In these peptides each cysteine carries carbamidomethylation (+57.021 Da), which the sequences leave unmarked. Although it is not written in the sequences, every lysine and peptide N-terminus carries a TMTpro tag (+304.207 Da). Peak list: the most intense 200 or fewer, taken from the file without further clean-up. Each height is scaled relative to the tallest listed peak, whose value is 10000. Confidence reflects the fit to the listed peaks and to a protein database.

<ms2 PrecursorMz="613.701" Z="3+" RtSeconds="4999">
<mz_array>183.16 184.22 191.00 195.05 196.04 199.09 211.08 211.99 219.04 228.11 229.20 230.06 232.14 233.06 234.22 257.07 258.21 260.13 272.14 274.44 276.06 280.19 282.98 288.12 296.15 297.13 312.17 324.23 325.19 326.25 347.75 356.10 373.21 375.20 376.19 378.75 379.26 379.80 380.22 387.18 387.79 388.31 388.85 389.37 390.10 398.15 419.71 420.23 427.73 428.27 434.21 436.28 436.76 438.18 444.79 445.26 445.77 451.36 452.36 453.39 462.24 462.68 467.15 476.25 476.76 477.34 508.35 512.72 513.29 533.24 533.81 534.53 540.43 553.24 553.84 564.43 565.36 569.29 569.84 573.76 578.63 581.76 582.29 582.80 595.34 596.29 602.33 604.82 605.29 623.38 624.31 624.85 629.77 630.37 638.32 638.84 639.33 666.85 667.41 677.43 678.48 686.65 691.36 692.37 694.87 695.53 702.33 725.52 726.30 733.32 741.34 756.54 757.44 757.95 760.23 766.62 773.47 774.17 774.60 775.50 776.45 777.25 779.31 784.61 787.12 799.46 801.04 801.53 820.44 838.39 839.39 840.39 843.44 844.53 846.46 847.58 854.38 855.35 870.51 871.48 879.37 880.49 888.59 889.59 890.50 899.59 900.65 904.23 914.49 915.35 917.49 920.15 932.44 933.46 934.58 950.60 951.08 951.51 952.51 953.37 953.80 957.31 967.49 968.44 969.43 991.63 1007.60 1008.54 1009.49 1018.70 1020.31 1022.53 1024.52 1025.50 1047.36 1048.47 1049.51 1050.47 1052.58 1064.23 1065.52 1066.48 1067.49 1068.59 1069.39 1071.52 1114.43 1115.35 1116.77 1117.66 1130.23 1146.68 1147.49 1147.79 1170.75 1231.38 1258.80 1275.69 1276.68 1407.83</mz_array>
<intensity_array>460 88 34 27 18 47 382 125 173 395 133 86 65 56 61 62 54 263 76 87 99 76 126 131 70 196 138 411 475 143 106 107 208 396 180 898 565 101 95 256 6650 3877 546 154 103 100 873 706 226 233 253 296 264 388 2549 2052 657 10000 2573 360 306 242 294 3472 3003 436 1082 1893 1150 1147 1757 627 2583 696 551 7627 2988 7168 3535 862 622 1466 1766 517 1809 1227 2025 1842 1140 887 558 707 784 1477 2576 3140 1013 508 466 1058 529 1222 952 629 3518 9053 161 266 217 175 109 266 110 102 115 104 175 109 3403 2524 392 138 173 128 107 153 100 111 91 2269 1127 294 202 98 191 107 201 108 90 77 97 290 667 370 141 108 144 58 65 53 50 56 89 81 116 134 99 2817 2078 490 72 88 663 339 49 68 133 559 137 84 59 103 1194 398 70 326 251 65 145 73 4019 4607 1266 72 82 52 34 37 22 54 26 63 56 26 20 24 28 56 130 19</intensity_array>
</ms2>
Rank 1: EAGEFINPIIK (99%)
Modified residues: only the fixed ones | Formula: C73[13C]14H141N15[15N]4O23 | Explained intensity: 41% | Protein: Putative secreted protein (KY5_5925c, A0A291QHM0) | Position in protein: 102-112 | Taxon: Streptomyces formicae
Peaks accounted for: {"451.36": "y1", "564.43": "y2", "387.79": "y4^2+", "1065.52": "b7", "694.87": "b10^2+", "476.25": "b6^2+", "774.60": "y4", "638.84": "b9^2+", "565.36": "y2 isotope", "951.51": "b6", "452.36": "y1 isotope", "444.79": "y5^2+", "838.39": "b5", "952.51": "b6 isotope", "582.29": "b8^2+", "533.24": "b7^2+", "839.39": "b5 isotope", "677.43": "y3", "691.36": "b4", "419.71": "b5^2+", "888.59": "y5", "678.48": "y3 isotope", "889.59": "y5 isotope", "756.54": "y4-H2O", "757.44": "y4-H2O isotope"}

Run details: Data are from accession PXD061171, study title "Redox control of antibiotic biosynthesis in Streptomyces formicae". Species: Streptomyces formicae. The study examines how the formicamycin biosynthetic gene cluster in Streptomyces formicae is regulated by its pathway-specific regulators, including the redox-sensitive MarR-family repressor ForJ. Whole-cell proteomics compared wild type with a forJ deletion mutant grown on solid medium, using TMT16plex multiplexing with high-pH reversed-phase fractionation. Digestion of the proteins employed trypsin. Mass spectrometer: Orbitrap Eclipse. Fragmentation method: CID. Low-resolution MS/MS; allow 0.5 m/z on fragment masses.